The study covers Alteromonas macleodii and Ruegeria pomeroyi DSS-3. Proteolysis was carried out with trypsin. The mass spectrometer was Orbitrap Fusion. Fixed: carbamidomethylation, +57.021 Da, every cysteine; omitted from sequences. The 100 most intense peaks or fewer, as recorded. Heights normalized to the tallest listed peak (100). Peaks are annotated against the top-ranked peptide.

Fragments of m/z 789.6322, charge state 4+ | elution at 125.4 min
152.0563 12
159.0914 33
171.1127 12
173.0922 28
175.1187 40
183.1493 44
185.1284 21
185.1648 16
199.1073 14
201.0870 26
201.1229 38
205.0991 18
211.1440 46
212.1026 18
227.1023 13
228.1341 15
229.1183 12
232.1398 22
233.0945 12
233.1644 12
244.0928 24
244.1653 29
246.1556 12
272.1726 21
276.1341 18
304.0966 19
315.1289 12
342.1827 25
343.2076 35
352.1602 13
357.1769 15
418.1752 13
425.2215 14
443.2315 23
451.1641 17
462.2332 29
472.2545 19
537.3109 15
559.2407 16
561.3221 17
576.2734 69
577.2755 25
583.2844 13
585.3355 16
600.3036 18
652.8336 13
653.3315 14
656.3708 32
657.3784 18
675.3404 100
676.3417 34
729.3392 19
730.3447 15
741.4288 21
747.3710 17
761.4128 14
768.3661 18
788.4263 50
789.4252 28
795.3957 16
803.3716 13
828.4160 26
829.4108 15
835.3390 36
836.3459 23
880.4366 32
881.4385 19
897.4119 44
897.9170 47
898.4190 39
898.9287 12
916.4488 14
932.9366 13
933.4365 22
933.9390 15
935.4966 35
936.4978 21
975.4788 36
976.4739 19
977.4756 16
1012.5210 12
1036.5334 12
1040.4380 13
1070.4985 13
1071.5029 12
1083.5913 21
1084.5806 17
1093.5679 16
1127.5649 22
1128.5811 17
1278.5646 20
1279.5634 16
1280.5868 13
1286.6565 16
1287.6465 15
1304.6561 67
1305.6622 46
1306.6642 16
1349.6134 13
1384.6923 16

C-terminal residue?
That is arginine (R).

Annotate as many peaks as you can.
675.3404 y6+, 576.2734 y5+, 1304.6561 y12+, 1305.6622 y12+ iso1, 175.1187 y1+, 201.1229 a2+, 975.4788 b8+, 935.4966 y8+, 676.3417 y6+ iso1, 462.2332 y4+, 828.4160 b7+, 577.2755 y5+ iso1, 342.1827 internal MPL, 443.2315 internal PLMT, 936.4978 y8+ iso1, 1278.5646 b11+, 304.0966 internal MGD, 729.3392 b6+, 976.4739 b8+ iso1, 451.1641 internal FMGD, 1093.5679 y10+, 1306.6642 y12+ iso2, 559.2407 y5-NH3+, 1279.5634 b11+ iso1, 1286.6565 y12-H2O+, 977.4756 b8+ iso2, 730.3447 b6+ iso1, 653.3315 y12++ iso1, 652.8336 y12++, 1036.5334 y9+, 229.1183 b2+

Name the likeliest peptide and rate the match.
DIKEQDVFMGDMPLMTPNGTFIVNGTER
How sure: 0.90
Probable second peptide in the scan: TAAYDAAVSNWMADQLALEAPR (3+, m/z 788.72): 173.0922 b2+, 272.1726 y2+, 343.2076 y3+, 472.2545 y4+, 585.3355 y5+, 656.3708 y6+